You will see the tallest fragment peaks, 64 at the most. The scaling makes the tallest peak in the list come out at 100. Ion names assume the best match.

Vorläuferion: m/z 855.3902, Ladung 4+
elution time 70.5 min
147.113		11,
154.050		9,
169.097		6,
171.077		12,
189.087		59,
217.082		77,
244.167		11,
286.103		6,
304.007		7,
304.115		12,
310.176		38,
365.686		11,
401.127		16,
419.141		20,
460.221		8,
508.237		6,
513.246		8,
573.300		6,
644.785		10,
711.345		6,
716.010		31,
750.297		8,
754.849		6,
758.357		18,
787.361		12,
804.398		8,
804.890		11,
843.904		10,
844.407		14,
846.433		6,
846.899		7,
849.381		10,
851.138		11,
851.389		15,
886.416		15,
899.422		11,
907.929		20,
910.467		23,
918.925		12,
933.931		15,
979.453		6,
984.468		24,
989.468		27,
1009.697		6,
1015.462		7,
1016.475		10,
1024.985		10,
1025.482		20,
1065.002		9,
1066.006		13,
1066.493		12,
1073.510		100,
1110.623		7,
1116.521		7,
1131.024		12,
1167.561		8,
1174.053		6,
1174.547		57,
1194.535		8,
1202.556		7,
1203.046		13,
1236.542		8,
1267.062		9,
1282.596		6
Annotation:
- 147.113: y_1
- 754.849: y_12(2+)
- 804.398: y_13(2+)
- 933.931: y_15(2+)
- 984.468: y_16(2+)
- 1066.006: y_17(2+)
- 1116.521: y_18(2+)
- 1174.053: y_19(2+)
- 1202.556: y_20(2+)
- 1267.062: y_21(2+)
- 758.357: b_6
- 886.416: b_7
- 1015.462: b_8
- 508.237: b_8(2+)
- 644.785: b_11(2+)
- 851.138: prec-NH3(4+)
- 851.389: prec-NH3(4+) 13C
ID: VDRNSWQEGDTYTC(cam)VVMHEALHNHYTQK
Probability: 90%
Modifications: carbamidomethylation on C14
Molecular formula: C146H216N44O48S2
Intensity explained: 19%
Bond coverage: 11 of 27
Measured neutral mass: 3417.532 Da
Stretches of unproven order: V1-W6, C14-V15, M17-Q27

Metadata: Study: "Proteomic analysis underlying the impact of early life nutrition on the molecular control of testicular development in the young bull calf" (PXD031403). The analysed material came from Bos taurus. Experimental condition: material: testes parenchyma. Peptides were produced with trypsin as the protease. The measurements used Q Exactive as the mass spectrometer and HCD for fragmentation.